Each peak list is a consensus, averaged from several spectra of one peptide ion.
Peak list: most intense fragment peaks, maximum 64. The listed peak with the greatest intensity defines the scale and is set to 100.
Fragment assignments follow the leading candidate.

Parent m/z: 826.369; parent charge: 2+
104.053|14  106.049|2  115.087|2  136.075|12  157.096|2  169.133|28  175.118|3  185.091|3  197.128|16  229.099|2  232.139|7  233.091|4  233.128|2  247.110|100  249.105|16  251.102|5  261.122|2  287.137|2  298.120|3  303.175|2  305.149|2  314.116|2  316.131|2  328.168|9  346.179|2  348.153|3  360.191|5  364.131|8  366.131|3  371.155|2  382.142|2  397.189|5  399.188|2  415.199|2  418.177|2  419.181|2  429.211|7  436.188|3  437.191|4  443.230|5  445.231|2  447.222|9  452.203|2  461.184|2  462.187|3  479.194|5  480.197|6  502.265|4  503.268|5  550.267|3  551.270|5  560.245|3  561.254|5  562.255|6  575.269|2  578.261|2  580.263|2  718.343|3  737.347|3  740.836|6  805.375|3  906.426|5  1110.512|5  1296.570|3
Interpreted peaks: 175.12 y1, 232.14 y2, 346.18 y3, 562.26 y5, 718.34 y7, 805.38 y8, 906.43 y9, 1110.51 y11, 1296.57 y13, 740.84 y15^2, 328.17 y3-H2O
Suggested sequence: GNPSGEGFTSGVTN[+0.9840]NGR (possible, 45%); alternatively GNPSGEGFTSGVTNN[+0.9840]GR (possible, 40%)
The peaks do not settle the modification site.
Protein: Outer membrane porin C (ompC, P06996)

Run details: The sample comes from Escherichia coli. MS/MS fragmentation: HCD.